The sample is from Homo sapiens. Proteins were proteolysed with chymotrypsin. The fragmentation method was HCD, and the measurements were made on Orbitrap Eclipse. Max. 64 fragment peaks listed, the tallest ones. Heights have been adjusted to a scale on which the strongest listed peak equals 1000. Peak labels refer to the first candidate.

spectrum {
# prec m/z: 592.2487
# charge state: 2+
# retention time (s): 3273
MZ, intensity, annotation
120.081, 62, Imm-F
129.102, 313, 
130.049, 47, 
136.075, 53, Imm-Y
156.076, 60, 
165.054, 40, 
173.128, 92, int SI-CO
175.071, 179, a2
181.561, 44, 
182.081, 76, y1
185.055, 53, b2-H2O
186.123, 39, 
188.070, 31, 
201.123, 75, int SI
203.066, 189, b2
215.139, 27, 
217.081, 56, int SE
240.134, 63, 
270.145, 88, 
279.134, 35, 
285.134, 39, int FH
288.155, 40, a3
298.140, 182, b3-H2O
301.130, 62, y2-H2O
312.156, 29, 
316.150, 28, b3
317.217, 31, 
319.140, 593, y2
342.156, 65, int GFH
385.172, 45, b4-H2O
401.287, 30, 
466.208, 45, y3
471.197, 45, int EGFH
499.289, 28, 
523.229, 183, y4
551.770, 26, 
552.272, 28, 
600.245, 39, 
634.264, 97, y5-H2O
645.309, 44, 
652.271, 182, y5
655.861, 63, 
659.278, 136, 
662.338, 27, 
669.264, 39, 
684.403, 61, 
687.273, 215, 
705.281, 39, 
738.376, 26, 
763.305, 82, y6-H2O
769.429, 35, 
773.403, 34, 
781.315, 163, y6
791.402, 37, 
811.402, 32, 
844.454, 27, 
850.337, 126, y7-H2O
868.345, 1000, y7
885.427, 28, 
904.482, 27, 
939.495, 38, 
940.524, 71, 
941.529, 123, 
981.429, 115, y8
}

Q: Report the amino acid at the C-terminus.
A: Tyrosine [Y].

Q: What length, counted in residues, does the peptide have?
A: Peptide length = 10 residues.

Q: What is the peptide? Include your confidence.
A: DSISEEGFHY, 0.99

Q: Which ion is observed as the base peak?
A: m/z 868.345 is y7: the last 7 residues (SEEGFHY), charge 1+.

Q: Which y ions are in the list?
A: y1, y2, y3, y4, y5, y6, y7 and y8.

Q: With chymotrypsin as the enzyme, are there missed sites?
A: The number of missed sites is 1: after F8.

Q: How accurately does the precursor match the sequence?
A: Calculation gives m/z 592.2487, hence an error of -0.1 ppm.